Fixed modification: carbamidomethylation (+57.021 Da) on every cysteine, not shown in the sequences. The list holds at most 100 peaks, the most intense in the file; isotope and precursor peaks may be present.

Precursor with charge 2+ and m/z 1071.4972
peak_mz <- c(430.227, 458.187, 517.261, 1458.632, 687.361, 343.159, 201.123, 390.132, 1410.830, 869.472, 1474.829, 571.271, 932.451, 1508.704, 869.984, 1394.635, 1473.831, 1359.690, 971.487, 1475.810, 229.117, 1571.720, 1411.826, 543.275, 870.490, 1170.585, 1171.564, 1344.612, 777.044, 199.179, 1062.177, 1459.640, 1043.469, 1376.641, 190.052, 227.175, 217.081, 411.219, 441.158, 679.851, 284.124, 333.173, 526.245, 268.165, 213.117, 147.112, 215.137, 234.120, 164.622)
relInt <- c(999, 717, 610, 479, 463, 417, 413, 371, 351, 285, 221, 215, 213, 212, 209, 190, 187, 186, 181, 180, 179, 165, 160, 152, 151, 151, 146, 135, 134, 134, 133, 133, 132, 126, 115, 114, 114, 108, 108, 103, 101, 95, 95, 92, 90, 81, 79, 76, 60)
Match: DLNDLIDTM[Oxidation]YSSAGLSPGEK, probability 0.99
Modifications: oxidation on M9 | Molecular formula: C90H144N22O36S | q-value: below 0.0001 | Protein: NAD(P)H oxidase (H2O2-forming) (MEDL_7909, A0A8S3QDP3) | Protein positions: 948-967 | Species: Mytilus edulis | Neutral mass: 2140.980 Da | Order not shown by the fragments: D1-L2, D7-A13, G14-L15, G18-E19
Peak assignments: 430.227 is y4+; 458.187 is b4+; 517.261 is y5+; 1458.632 is y14+; 687.361 is y7+; 343.159 is b3+; 201.123 is a2+; 571.271 is b5+; 1394.635 is y14-CH4SO+; 229.117 is b2+; 1571.720 is y15+; 543.275 is a5+; 199.179 is internal LI-CO; 1459.640 is y14+ isotope; 227.175 is internal LI; 217.081 is internal DT; 441.158 is b4-NH3+; 284.124 is internal PGE; 333.173 is y3+; 147.112 is y1+

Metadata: Species sampled: Mytilus edulis. Sample conditions: material: digestive gland mitochondria; extract: phosphoprotein enrichment; treatment: hypoxia-reoxygenation (10 min anoxia, 15 min reoxygenation). The peptides come from proteins digested with trypsin. Instrument: Q Exactive.